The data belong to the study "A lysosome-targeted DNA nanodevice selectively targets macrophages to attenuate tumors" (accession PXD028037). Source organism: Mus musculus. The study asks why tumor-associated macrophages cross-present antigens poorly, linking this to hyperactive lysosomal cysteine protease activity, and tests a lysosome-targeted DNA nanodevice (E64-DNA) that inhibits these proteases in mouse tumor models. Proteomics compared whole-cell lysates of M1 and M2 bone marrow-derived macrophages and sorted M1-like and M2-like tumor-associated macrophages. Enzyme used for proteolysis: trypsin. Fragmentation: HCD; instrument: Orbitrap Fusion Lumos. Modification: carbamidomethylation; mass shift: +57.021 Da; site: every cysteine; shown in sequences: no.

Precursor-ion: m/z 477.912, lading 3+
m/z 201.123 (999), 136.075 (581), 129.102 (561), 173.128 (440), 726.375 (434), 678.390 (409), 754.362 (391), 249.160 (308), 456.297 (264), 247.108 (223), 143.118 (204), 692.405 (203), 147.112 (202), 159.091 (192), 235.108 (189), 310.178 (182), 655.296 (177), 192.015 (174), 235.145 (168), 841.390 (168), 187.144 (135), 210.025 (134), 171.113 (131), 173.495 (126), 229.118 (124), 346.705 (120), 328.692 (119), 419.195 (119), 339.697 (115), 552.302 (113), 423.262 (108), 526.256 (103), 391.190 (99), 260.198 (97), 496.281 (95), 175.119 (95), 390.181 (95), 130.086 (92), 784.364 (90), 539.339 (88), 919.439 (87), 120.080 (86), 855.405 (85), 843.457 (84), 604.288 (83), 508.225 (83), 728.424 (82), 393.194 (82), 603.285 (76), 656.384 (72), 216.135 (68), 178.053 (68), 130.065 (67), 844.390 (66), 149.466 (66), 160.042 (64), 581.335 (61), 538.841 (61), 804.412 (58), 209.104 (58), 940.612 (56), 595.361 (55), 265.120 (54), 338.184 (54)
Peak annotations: y1 (175.119), y2 (338.184), y4 (604.288), y6 (804.412), y7 (919.439), b2 (171.113), a2 (143.118), Y immonium (136.075)
First choice: LGSAALDSIHEYR
Match probability: 90%
Lower-ranked matches: none close
PTMs: none | Molecular formula: C62H98N18O21 | Theoretical neutral mass: 1430.7154 Da | Share of listed intensity explained: 13% | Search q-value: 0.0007 | Protein match: Patatin-like phospholipase domain-containing protein 7 (Pnpla7, A2AJ88) | Location: 794-806 | Organism: Mus musculus | Precursor neutral mass: 1430.714 Da | Residues whose order the peaks leave open: L1-G2, S3-L6, S8-I9, H10-E11